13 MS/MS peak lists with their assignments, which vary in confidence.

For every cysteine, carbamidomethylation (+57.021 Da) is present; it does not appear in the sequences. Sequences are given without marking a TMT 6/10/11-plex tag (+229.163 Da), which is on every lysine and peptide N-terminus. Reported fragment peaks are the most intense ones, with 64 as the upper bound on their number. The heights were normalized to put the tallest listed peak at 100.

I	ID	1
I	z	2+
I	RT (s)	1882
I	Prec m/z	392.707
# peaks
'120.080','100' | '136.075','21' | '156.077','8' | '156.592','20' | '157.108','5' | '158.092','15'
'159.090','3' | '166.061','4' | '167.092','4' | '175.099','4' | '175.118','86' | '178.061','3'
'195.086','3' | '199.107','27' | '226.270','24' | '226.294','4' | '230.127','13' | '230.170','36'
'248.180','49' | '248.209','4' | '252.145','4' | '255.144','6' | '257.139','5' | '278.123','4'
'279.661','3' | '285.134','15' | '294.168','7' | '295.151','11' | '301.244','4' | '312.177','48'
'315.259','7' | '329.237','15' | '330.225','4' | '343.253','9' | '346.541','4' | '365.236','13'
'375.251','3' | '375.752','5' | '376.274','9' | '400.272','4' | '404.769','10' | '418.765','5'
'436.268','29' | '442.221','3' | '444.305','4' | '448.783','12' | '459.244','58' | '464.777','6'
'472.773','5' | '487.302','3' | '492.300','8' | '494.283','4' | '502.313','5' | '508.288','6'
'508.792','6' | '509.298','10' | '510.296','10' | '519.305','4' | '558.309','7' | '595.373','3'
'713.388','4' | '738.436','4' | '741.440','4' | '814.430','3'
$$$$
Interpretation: unidentified

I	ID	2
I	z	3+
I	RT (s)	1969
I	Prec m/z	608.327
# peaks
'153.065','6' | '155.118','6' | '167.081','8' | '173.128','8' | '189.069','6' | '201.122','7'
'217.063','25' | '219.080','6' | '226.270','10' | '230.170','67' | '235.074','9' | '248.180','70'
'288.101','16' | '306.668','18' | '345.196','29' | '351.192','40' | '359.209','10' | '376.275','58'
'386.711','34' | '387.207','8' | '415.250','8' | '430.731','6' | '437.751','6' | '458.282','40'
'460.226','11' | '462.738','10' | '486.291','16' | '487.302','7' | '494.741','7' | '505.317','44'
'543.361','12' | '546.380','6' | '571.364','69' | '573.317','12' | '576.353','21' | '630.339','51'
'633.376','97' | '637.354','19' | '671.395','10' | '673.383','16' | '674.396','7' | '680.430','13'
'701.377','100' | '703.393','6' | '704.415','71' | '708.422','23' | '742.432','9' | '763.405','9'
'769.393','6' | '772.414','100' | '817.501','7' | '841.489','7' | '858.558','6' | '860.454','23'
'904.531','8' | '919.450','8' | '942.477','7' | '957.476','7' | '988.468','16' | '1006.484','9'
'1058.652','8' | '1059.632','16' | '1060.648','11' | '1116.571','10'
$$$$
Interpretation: unknown

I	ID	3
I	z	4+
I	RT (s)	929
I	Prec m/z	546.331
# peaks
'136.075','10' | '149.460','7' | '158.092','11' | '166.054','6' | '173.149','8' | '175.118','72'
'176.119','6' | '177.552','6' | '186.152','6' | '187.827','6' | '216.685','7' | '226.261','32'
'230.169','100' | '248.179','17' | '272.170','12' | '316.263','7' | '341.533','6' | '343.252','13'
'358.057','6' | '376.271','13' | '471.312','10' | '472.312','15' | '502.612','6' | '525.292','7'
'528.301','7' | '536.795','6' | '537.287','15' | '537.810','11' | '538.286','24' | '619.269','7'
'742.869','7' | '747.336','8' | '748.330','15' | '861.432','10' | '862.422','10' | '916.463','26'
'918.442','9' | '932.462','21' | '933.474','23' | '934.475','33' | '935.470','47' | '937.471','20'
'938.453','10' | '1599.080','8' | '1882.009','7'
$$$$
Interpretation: unassigned

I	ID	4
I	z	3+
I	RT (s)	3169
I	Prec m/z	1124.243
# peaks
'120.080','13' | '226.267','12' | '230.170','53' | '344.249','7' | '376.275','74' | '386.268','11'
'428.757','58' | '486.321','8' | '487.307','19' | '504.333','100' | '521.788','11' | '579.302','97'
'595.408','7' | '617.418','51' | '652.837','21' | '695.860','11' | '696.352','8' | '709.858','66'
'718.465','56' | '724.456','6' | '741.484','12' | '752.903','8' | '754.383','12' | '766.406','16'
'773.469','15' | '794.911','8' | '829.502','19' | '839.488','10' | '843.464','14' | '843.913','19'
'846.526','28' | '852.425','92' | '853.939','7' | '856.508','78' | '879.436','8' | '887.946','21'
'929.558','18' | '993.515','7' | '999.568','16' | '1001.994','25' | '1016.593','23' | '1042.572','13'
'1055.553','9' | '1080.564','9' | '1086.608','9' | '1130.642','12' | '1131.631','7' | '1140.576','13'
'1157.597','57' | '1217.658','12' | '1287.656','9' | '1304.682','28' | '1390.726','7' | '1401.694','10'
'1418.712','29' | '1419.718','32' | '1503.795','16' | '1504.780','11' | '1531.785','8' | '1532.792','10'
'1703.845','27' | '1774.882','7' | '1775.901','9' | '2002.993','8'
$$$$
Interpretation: LSVGEQPDVTHDPYEFLQSPEPAASAK [moderate, 70%] or anything else [very weak, 30%]
Ions assigned:
y1: 376.28
cleaved tag: 230.17
y8: 999.57
y6: 773.47
b6: 843.46
imm(F): 120.08
b12^2: 754.38
b8: 1055.55
y9: 1086.61

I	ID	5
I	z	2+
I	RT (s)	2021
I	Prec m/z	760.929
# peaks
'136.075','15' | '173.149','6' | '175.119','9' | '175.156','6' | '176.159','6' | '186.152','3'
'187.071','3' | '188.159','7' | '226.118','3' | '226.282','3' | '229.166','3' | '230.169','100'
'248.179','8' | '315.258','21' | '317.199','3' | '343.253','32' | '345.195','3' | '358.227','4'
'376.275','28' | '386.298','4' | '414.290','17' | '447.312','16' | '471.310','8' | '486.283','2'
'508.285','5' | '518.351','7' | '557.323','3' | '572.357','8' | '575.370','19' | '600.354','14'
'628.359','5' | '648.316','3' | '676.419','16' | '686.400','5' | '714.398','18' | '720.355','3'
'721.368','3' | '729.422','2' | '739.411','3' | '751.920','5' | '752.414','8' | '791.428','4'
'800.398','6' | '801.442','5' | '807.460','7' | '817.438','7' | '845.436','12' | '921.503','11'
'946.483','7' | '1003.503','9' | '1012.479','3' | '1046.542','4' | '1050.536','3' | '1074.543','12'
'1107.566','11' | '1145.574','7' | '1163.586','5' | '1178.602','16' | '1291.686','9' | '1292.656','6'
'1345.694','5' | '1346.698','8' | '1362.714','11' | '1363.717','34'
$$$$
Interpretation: no reliable match

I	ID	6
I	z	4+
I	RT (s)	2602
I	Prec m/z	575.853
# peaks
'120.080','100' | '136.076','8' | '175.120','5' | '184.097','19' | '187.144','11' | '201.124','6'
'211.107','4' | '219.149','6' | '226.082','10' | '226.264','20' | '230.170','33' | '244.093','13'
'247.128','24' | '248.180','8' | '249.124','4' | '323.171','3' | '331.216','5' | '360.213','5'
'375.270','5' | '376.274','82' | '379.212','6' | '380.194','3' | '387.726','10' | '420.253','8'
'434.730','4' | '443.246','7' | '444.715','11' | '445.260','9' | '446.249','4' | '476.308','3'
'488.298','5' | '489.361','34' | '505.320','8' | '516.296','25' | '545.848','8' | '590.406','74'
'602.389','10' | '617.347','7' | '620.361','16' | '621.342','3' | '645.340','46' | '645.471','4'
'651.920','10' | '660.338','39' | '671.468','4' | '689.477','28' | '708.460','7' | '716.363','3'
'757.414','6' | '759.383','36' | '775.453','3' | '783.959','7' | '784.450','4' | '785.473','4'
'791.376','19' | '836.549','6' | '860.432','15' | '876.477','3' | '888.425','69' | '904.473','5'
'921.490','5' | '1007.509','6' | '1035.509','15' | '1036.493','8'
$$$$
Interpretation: YLNHQLVIIKDEK [strong, 95%]
Elemental formula: C98[13C]12H181N22[15N]3O27
Calculated mass: 2299.3872 Da
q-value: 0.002
Residues the ladder does not order: Y1-N3, I9-D11
Ions assigned:
y1: 376.27
cleaved tag: 230.17
b3: 620.36
y6^2: 602.39
y7^2: 651.92
y5^2: 545.85
imm(Y): 136.08
y2: 505.32
b5^2: 443.25
y8^2: 708.46
b4^2: 379.21
b4: 757.41
b2-18: 488.30
b5-17^2: 434.73

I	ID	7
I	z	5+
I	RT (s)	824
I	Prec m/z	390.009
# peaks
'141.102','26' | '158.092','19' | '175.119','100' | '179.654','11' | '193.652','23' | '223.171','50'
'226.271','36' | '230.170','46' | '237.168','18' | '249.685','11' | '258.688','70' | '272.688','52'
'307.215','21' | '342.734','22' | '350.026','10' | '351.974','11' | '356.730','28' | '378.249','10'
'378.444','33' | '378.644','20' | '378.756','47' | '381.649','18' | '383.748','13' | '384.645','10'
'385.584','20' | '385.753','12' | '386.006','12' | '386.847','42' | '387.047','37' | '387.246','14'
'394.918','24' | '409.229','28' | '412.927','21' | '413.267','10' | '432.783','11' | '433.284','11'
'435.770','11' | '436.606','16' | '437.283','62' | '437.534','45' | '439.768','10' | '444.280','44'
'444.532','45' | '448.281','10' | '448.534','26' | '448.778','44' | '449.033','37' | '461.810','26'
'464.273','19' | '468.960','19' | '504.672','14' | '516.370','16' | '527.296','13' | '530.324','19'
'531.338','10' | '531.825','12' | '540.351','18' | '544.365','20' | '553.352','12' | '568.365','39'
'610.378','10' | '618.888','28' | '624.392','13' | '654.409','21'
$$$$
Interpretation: unidentified

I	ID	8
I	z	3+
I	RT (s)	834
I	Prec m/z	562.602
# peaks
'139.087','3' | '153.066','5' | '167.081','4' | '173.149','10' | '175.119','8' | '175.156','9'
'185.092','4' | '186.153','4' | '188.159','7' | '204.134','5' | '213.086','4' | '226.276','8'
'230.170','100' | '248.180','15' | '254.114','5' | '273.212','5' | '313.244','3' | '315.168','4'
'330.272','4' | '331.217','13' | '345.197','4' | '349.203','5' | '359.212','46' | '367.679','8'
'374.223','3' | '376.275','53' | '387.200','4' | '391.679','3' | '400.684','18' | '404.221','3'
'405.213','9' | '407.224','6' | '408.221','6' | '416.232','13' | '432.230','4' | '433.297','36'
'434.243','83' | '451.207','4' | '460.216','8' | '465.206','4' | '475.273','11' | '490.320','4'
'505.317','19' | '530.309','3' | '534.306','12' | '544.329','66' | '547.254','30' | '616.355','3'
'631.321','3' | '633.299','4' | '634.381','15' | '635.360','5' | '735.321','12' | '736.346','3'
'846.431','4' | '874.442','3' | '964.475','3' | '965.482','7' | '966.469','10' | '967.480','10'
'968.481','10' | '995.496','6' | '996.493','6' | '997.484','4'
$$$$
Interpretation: unidentified

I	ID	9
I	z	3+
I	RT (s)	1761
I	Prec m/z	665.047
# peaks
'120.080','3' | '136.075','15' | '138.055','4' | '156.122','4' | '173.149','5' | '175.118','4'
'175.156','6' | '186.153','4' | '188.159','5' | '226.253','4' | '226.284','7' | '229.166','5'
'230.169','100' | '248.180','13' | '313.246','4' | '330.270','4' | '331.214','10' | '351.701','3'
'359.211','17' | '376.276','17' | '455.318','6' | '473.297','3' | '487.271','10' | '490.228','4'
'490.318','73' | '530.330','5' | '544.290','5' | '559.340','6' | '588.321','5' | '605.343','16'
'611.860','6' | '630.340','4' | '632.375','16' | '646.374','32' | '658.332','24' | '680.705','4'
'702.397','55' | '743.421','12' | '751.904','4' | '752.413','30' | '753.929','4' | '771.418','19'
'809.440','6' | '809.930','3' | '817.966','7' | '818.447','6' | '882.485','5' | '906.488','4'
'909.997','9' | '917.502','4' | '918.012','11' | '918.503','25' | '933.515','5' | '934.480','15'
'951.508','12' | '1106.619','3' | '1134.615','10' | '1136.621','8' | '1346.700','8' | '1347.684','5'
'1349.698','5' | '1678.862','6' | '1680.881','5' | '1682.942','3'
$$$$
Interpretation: unidentified

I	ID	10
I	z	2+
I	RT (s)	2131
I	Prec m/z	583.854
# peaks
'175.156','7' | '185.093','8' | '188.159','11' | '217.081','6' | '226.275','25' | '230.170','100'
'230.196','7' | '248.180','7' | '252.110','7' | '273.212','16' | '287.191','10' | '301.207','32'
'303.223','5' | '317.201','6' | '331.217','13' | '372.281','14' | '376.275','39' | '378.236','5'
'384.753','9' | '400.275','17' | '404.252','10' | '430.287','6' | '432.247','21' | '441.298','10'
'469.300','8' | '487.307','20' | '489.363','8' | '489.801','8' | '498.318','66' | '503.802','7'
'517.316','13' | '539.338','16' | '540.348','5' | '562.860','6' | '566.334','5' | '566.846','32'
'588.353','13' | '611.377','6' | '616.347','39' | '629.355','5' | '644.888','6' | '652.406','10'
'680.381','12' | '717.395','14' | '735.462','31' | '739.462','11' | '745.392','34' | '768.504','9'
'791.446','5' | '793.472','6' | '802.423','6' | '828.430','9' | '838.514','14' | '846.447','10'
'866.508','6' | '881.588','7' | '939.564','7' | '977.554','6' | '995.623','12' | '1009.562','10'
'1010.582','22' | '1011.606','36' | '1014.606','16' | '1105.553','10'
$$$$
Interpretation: no reliable match

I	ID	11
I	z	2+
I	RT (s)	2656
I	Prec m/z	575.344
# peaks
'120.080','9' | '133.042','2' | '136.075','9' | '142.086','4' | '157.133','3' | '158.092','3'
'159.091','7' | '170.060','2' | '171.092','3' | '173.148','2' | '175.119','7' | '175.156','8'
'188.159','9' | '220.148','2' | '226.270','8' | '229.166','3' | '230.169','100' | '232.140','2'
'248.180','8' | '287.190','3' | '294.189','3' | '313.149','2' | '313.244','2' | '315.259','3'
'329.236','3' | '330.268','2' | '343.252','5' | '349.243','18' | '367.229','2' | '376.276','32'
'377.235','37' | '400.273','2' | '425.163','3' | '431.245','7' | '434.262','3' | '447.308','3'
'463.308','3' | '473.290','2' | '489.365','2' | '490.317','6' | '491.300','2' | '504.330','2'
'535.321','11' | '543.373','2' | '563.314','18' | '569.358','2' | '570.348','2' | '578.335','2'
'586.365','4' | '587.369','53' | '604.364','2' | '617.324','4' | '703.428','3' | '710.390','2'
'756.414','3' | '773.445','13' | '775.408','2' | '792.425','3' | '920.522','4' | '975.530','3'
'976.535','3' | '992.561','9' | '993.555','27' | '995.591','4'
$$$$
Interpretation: no confident match

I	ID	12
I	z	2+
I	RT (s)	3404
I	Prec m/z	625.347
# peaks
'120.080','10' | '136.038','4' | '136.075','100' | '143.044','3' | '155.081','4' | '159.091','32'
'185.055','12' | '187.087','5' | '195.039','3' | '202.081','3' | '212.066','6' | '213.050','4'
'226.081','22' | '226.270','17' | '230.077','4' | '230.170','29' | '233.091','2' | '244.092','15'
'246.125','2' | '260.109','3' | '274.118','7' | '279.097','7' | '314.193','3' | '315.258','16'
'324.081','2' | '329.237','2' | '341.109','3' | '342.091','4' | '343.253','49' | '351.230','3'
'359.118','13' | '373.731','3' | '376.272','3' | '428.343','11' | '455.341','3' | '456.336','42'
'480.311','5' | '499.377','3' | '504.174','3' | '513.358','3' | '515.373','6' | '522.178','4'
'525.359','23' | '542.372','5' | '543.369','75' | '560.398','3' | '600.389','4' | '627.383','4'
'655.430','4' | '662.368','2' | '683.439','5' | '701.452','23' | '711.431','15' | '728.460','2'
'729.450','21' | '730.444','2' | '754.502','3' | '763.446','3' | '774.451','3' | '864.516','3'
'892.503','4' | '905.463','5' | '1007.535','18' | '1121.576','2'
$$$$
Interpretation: not identified

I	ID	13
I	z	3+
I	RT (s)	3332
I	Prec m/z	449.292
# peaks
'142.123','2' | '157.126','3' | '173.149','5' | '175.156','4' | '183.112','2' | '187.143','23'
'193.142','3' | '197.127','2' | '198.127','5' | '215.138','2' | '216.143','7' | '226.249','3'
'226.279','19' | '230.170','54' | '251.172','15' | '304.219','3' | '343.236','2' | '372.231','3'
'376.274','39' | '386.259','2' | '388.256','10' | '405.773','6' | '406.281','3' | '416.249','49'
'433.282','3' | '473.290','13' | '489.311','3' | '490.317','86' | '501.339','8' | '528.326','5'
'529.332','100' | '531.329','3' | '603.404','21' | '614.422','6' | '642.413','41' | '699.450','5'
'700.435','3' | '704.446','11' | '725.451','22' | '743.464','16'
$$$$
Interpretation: WLITLNK [strong, 95%]
Elemental formula: C59[13C]8H110N12[15N]2O14
Calculated mass: 1344.8535 Da
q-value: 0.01
Residues the ladder does not order: none
Ions assigned:
b2: 529.33
y2: 490.32
cleaved tag: 230.17
b1: 416.25
b3: 642.41
y1: 376.27
internal-IT-28: 187.14
b4-18: 725.45
y3: 603.40
b4: 743.46
y2-17: 473.29
y4: 704.45
a1: 388.26
a2: 501.34
a3: 614.42
internal-IT: 215.14
internal-IT-18: 197.13

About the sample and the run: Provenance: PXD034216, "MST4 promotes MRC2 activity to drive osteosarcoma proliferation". Biological source: Homo sapiens. Recorded for this sample: strain: SaOS-2; material: osteosarcoma cells; tmt mix: MST4 overexpression and empty vector control, three replicates each. Protease used: trypsin. Acquisition details: instrument Orbitrap Fusion, fragmentation HCD.